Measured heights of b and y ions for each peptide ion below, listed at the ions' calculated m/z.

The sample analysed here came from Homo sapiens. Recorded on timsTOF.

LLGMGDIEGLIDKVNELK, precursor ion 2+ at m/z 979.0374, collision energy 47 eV
<peaks>
227.18 | 80 (b2);
284.20 | 100 (b3);
389.24 | 77 (y3);
415.24 | 78 (b4);
503.28 | 61 (y4);
587.29 | 80 (b6);
602.35 | 49 (y5);
700.37 | 61 (b7);
829.41 | 86 (b8);
845.47 | 50 (y7);
886.43 | 21 (b9);
958.56 | 48 (y8);
999.52 | 26 (b10);
1112.60 | 38 (b11);
1128.66 | 39 (y10);
1257.70 | 63 (y11);
1355.72 | 10 (b13);
1370.79 | 28 (y12);
1542.84 | 51 (y14)
</peaks>

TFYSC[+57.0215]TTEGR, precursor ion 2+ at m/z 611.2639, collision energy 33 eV
<peaks>
361.18 | 30 (y3);
412.19 | 53 (b3);
462.23 | 34 (y4);
499.22 | 38 (b4);
563.28 | 28 (y5);
723.31 | 77 (y6);
810.34 | 100 (y7);
973.40 | 96 (y8);
1120.47 | 31 (y9)
</peaks>

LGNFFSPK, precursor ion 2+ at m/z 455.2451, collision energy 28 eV
<peaks>
244.17 | 45 (y2);
331.20 | 100 (y3);
478.27 | 48 (y4);
625.33 | 42 (y5);
739.38 | 62 (y6);
796.40 | 85 (y7)
</peaks>

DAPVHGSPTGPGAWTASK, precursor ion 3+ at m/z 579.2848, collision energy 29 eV
<peaks>
234.14 | 8 (y2);
305.18 | 19 (y3);
381.18 | 11 (b8++);
406.23 | 32 (y4);
409.21 | 43 (y8++);
437.72 | 62 (y9++);
460.22 | 37 (b10++);
520.25 | 13 (b5);
537.25 | 38 (b12++);
577.27 | 60 (b6);
580.29 | 25 (y12++);
592.31 | 17 (y5);
663.35 | 30 (y6);
664.30 | 93 (b7);
677.33 | 32 (y14++);
720.37 | 100 (y7);
761.36 | 20 (b8);
775.39 | 37 (y16++);
817.42 | 30 (y8);
862.41 | 20 (b9);
874.44 | 16 (y9);
919.43 | 24 (b10);
975.49 | 23 (y10);
1072.54 | 23 (y11);
1073.50 | 24 (b12);
1144.54 | 36 (b13);
1216.60 | 18 (y13)
</peaks>

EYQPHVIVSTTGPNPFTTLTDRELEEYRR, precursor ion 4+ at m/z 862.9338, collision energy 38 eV
<peaks>
433.23 | 78 (y6++);
655.28 | 33 (b5);
740.38 | 40 (y11++);
752.37 | 27 (y5);
754.35 | 50 (b6);
762.38 | 38 (b14++);
790.90 | 75 (y12++);
841.43 | 50 (y13++);
867.44 | 21 (b7);
963.49 | 67 (y15++);
966.50 | 7 (b8);
1020.51 | 27 (y16++);
1053.54 | 62 (b9);
1069.04 | 100 (y17++);
1097.55 | 34 (y18++);
1148.07 | 37 (y19++);
1150.60 | 37 (y8)
</peaks>